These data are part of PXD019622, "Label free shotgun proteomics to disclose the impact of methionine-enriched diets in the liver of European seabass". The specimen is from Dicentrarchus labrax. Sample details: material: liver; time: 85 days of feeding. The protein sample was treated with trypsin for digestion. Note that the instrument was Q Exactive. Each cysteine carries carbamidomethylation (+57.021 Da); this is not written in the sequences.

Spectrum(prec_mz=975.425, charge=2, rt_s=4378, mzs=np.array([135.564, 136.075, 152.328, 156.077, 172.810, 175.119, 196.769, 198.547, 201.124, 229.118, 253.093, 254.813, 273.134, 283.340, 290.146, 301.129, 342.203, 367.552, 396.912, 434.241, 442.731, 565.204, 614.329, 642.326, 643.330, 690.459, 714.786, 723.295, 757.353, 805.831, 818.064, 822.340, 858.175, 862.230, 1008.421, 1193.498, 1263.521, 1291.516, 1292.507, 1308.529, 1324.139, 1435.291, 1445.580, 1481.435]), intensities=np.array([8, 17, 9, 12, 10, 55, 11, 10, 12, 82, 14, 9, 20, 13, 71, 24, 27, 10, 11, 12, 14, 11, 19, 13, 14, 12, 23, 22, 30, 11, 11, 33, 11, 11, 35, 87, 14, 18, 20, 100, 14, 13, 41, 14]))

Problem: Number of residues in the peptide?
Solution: The peptide has 16 residues.

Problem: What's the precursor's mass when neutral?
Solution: It is 1948.835 Da, since (m/z − 1.00728) × 2 gives that value.

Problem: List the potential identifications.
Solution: VELYHN(deam)GQWGTVCDDR, probability 0.99

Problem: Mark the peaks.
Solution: 175.119 y(1), 290.146 y(2), 565.204 y(4), 822.340 y(7), 1008.421 y(8), 1193.498 y(10), 1308.529 y(11), 1445.580 y(12), 723.295 y(12)++, 229.118 b(2), 342.203 b(3), 642.326 b(5), 757.353 b(6), 1291.516 y(11)-NH3, 714.786 y(12)-NH3++, 201.124 a(2), 614.329 a(5), 253.093 HN(deam) internal, 273.134 YH-CO internal, 301.129 YH internal, 136.075 Imm-Y

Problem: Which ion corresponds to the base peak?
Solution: The peak at m/z 1308.529 comes from y(11), that is, the last 11 residues (NGQWGTVCDDR), charge 1+.

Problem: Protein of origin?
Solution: Soluble scavenger receptor cysteine-rich domain-containing protein SSC5D (LOC127367859, A0A8C4EB76), residues 250 to 265.

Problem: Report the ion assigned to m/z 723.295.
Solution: The peak at m/z 723.295 belongs to y(12)++, i.e. the last 12 residues (HNGQWGTVCDDR), charge 2+.